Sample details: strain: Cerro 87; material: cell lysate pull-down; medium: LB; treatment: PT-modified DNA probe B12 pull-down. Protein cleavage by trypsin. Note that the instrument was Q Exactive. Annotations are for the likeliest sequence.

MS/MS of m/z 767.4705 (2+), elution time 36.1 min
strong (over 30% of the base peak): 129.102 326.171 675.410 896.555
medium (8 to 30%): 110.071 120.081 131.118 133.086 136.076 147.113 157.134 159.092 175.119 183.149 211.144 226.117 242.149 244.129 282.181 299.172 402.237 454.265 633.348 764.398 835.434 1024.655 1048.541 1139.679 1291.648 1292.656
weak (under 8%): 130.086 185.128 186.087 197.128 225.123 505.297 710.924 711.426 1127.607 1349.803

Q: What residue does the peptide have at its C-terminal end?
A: Arginine (R).

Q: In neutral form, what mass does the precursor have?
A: The expression (m/z − 1.00728) × 2 evaluates to 1532.926 Da.

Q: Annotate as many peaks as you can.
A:
157.134,a2
175.119,y1
185.128,b2
282.181,b3
326.171,PLD internal
454.265,PLDK internal
675.410,y12++
710.924,y13++
711.426,y13++ M+1
896.555,y8
1024.655,y9
1139.679,y10
1349.803,y12

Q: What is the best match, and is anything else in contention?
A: LAPLDKPVLIIGER
Probability correct: 0.99
Further peaks fit a co-eluting peptide: IQGWNVAMGASGTIK, 2+, precursor 766.90. Ions: y1 147.113, b2 242.149, b3 299.172, y5 505.297, y8 764.398, y9 835.434, y11 1048.541, y13 1291.648